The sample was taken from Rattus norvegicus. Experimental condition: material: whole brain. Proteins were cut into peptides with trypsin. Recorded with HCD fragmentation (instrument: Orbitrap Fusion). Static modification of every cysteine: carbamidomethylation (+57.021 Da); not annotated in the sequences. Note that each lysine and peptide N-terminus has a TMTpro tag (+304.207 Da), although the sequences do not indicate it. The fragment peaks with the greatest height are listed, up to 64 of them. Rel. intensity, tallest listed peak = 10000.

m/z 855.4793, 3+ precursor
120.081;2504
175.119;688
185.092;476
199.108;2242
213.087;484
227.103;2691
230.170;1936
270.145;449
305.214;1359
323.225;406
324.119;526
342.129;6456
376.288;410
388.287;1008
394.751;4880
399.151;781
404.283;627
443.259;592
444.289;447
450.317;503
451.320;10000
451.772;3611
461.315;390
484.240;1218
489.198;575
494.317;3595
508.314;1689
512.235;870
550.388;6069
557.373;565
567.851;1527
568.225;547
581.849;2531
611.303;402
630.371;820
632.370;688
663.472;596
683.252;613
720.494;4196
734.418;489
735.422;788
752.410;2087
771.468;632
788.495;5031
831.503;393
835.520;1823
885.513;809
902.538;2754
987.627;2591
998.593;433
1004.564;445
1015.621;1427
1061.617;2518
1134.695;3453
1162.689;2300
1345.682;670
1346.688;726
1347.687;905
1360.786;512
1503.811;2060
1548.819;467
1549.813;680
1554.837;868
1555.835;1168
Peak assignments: immonium F 120.081, internal-DP-CO 185.092, internal-PE-CO 199.108, internal-DP 213.087, internal-PE 227.103, intact tag 305.214, internal-PED-H2O 324.119, internal-PED 342.129, b4²⁺ 394.751, internal-PEDG 399.151, b5-NH3²⁺ 443.259, y1 451.320, b5²⁺ 451.772, b1 461.315, internal-FPED 489.198, b6²⁺ 508.314, internal-PEDGL 512.235, y2 550.388, b2-NH3 557.373, internal-PEDPE 568.225, b7²⁺ 581.849, internal-PEDGLV 611.303, b8²⁺ 630.371, y3 663.472, internal-PEDPED 683.252, y4 720.494, b10²⁺ 752.410, b4-NH3 771.468, b4 788.495, y5 835.520, b5-NH3 885.513, b5 902.538, a6 987.627, b6-NH3 998.593, b6 1015.621, y7 1061.617, a7 1134.695, b7 1162.689, b10 1503.811, y11 1549.813
Putative IDs:
  RLVDNIFPEDPEDGLVK	0.99
Modified residues: only the fixed ones; Precursor error: +0.7 ppm; Intensity explained: 80%; Bond coverage: 12 of 16; Organism: Rattus norvegicus; Neutral mass: 2563.416 Da